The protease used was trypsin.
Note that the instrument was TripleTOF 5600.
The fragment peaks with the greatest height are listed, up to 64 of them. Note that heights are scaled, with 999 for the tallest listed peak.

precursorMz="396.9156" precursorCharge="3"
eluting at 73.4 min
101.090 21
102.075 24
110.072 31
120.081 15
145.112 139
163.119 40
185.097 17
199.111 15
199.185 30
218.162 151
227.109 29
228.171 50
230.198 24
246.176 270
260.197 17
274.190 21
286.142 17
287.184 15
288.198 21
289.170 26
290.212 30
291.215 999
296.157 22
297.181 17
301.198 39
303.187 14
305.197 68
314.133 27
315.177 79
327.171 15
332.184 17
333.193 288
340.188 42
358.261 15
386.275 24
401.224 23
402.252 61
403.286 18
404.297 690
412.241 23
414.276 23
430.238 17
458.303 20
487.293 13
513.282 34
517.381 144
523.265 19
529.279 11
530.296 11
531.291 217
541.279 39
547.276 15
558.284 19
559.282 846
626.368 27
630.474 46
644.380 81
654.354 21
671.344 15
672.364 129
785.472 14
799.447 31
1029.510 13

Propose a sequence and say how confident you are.
(+144.10)-TSPELLIK(+144.10) - 0.99

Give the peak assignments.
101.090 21 [?]
102.075 24 [?]
110.072 31 [?]
120.081 15 [?]
145.112 139 [?]
163.119 40 [?]
185.097 17 [?]
199.111 15 [?]
199.185 30 [?]
218.162 151 [a1]
227.109 29 [?]
228.171 50 [?]
230.198 24 [?]
246.176 270 [?]
260.197 17 [?]
274.190 21 [y1-NH3]
286.142 17 [?]
287.184 15 [?]
288.198 21 [?]
289.170 26 [?]
290.212 30 [?]
291.215 999 [y1]
296.157 22 [?]
297.181 17 [?]
301.198 39 [?]
303.187 14 [?]
305.197 68 [a2]
314.133 27 [internal SPE]
315.177 79 [b2-H2O]
327.171 15 [?]
332.184 17 [?]
333.193 288 [b2]
340.188 42 [internal PEL]
358.261 15 [?]
386.275 24 [?]
401.224 23 [?]
402.252 61 [a3]
403.286 18 [?]
404.297 690 [y2]
412.241 23 [?]
414.276 23 [?]
430.238 17 [b3]
458.303 20 [?]
487.293 13 [?]
513.282 34 [?]
517.381 144 [y3]
523.265 19 [?]
529.279 11 [?]
530.296 11 [?]
531.291 217 [a4]
541.279 39 [b4-H2O]
547.276 15 [?]
558.284 19 [?]
559.282 846 [b4]
626.368 27 [?]
630.474 46 [y4]
644.380 81 [?]
654.354 21 [b5-H2O]
671.344 15 [?]
672.364 129 [b5]
785.472 14 [?]
799.447 31 [?]
1029.510 13 [?]

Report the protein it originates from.
Transcription termination/antitermination protein NusA (nusA, A0A2W1K6K7), residues 202 to 209.